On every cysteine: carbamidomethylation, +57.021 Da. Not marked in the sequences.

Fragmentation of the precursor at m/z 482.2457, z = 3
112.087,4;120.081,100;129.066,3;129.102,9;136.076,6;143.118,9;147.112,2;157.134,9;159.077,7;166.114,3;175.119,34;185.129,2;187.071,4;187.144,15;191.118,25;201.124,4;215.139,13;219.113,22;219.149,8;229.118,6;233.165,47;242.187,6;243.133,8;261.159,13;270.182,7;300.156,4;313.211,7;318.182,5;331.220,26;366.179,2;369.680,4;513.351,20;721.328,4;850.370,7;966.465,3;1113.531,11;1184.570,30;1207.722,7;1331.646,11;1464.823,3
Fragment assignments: 175.119 [y1+ +R], 331.220 [y2+ +R], 166.114 [y2++], 369.680 [y5++ +YED], 966.465 [y7+ +VE], 1113.531 [y8+ +F], 1184.570 [y9+ +A], 1331.646 [y10+ +F], 261.159 [b2+ +LF], 313.211 [y2-H2O+], 721.328 [y5-NH3+], 850.370 [y6-NH3+], 233.165 [a2+], 191.118 [int. FA-CO], 201.124 [int. VE-CO], 219.113 [int. FA], 229.118 [int. VE], 318.182 [int. AFV], 366.179 [int. FAF], 112.087 [imm(R-NH3)], 120.081 [imm(F)], 136.076 [imm(Y)]
Call: LFAFVEYEDRR, high, 99%
Elemental formula: C67H97N17O19
Calculated mass: 1443.7147 Da
Error: +0.4 ppm
Explained intensity: 73%
Bond coverage: 7 of 10
Protein: RRM domain-containing protein (BJF96_g998, A0A2J8DWL0)
Taxon: Verticillium dahliae
Neutral mass: 1443.715 Da
Stretches of unproven order: V5-E6, Y7-D9

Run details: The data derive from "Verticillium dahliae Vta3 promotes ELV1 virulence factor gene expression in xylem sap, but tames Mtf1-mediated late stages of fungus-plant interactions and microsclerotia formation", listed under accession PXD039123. Origin (species): Verticillium dahliae JR2. Recorded for this sample: strain: JR2; material: mycelium; medium: potato dextrose medium; time: 5 days growth; extract: GFP-Trap pull-down eluate. Enzyme: trypsin. Spectrometer: Q Exactive HF. These are deconvoluted peaks, so an ion of higher charge, the precursor included, can appear at its 1+ m/z.